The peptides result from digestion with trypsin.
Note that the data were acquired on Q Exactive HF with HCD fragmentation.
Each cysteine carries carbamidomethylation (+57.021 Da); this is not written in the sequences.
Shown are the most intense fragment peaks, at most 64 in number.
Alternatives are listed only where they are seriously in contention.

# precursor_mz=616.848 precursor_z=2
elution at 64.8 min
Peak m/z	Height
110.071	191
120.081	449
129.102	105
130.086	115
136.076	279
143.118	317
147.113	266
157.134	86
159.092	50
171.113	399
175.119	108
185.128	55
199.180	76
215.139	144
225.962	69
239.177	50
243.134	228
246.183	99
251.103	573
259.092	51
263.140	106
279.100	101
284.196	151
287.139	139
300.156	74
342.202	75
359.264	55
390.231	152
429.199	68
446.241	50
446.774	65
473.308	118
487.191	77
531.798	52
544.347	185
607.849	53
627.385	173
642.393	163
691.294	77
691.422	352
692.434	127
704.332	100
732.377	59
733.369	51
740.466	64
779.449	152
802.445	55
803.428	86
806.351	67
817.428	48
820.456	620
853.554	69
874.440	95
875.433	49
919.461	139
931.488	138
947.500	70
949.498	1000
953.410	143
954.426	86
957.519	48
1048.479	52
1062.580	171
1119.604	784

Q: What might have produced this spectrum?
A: IGIEEFANLVK (99%)

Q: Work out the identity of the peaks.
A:
m/z 120.081: immonium F
m/z 129.102: y1-H2O
m/z 130.086: y1-NH3
m/z 143.118: a2
m/z 147.113: y1
m/z 171.113: b2
m/z 215.139: internal-IE-CO
m/z 243.134: internal-IE
m/z 246.183: y2
m/z 259.092: internal-EE
m/z 284.196: b3
m/z 300.156: internal-GIE
m/z 359.264: y3
m/z 429.199: internal-GIEE
m/z 446.241: internal-FANL
m/z 473.308: y4
m/z 531.798: y9^2
m/z 544.347: y5
m/z 607.849: prec-H2O^2
m/z 691.422: y6
m/z 802.445: y7-H2O
m/z 803.428: y7-NH3
m/z 820.456: y7
m/z 874.440: b8
m/z 931.488: y8-H2O
m/z 949.498: y8
m/z 1062.580: y9
m/z 1119.604: y10

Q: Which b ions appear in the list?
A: b2, b3 and b8.

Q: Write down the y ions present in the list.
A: y1, y2, y3, y4, y5, y6, y7, y8, y9 and y10.